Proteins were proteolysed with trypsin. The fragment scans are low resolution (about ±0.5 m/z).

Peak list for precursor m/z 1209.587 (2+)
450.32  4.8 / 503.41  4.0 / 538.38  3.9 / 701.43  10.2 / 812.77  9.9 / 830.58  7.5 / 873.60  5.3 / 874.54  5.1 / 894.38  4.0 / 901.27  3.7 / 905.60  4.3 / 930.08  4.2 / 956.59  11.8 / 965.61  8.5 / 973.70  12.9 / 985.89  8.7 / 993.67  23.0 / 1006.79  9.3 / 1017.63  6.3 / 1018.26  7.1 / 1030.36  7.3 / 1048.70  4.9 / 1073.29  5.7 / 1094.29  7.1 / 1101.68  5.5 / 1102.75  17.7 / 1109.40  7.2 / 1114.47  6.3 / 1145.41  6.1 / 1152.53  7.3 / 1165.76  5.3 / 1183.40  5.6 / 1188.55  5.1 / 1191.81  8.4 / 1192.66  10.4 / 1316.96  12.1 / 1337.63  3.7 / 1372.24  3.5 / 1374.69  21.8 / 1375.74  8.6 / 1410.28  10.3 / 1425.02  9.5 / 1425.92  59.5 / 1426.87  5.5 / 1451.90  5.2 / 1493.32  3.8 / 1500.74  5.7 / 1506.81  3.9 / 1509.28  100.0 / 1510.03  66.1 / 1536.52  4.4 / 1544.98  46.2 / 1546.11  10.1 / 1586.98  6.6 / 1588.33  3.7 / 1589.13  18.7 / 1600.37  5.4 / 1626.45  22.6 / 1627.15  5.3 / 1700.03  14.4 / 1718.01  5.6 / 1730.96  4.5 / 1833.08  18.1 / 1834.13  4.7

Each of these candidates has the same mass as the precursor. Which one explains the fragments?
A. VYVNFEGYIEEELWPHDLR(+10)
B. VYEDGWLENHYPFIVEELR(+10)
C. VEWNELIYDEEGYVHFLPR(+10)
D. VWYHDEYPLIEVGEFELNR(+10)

Chosen: D (VWYHDEYPLIEVGEFELNR(+10)). Matched b and y ions: 0 for A, 2 for B, 0 for C and 14 for D.

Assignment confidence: confident
Peaks accounted for: 973.70 y8 | 1102.75 y9 | 1425.92 y12 | 1589.13 y13 | 1718.01 y14 | 1833.08 y15 | 985.89 y16(2+) | 701.43 b5 | 830.58 b6 | 993.67 b7 | 1316.96 b10 | 1544.98 b12 | 1730.96 b14 | 956.59 y8-17 | 1700.03 y14-18 | 965.61 a7 | 1426.87 y12 isotope | 1546.11 b12 isotope | 1834.13 y15 isotope